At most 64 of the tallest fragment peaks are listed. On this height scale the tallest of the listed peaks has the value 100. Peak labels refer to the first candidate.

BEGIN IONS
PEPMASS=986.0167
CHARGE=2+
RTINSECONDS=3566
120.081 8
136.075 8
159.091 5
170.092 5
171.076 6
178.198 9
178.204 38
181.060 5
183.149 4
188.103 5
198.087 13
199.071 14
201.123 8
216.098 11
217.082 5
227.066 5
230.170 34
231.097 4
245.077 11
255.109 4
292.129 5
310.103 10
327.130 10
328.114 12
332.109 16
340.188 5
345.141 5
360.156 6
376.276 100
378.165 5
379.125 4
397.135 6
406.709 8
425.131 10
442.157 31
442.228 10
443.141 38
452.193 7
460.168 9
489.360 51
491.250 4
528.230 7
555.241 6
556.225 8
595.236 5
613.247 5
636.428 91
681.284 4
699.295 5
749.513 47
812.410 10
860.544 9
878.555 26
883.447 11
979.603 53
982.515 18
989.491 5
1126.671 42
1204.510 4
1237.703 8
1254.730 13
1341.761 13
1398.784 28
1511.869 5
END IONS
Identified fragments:
| m/z | ion |
|---|---|
| 376.276 | y(1) +K[TMT6plex] |
| 489.360 | y(2) +I |
| 636.428 | y(3) +F |
| 749.513 | y(4) +I |
| 878.555 | y(5) +E |
| 979.603 | y(6) +T |
| 1126.671 | y(7) +F |
| 1254.730 | y(8) +Q |
| 1341.761 | y(9) +S |
| 1398.784 | y(10) +G |
| 1511.869 | y(11) +L |
| 216.098 | b(2) +QS |
| 345.141 | b(3) +E |
| 460.168 | b(4) +D |
| 860.544 | y(5)-18 |
| 1237.703 | y(8)-17 |
| 198.087 | b(2)-18 |
| 199.071 | b(2)-17 |
| 327.130 | b(3)-18 |
| 328.114 | b(3)-17 |
| 442.157 | b(4)-18 |
| 443.141 | b(4)-17 |
| 555.241 | b(5)-18 |
| 556.225 | b(5)-17 |
| 613.247 | b(6)-17 |
| 699.295 | b(7)-18 |
| 1204.510 | b(11)-18 |
| 188.103 | a(2) |
| 217.082 | internal SE |
| 227.066 | internal ED-18 |
| 231.097 | internal TE |
| 245.077 | internal ED |
| 332.109 | internal SED |
| 360.156 | internal FTE-18 |
| 378.165 | internal FTE |
| 491.250 | internal FTEI |
| 120.081 | imm. F |
| 230.170 | intact tag |
Candidate peptides:
* QSEDLGSQFTEIFIK[TMT6plex]: 99%
Chemical formula: C86[13C]4H140N19[15N]O29
Calculated mass: 1970.0200 Da
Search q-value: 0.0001
From protein: General vesicular transport factor p115 (Uso1, Q9Z1Z0)
Location: 105-119
Species: Mus musculus
Measured neutral mass: 1970.019 Da
Residues the ladder does not order: Q1-S2

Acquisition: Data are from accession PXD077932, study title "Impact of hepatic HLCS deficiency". The sample material stems from Mus musculus. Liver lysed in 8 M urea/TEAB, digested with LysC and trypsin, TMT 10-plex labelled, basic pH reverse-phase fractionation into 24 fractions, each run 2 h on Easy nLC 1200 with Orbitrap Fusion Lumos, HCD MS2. Sample details: run type: fraction series; material: liver; genotype: Hlcs floxed; time: 24 h fasted; tmt mix: eGFP-injected control and iCre-injected Hlcs liver knockout; fraction: 1. Digestion of the proteins employed trypsin. The instrument was Orbitrap Fusion Lumos, and the fragmentation method was HCD.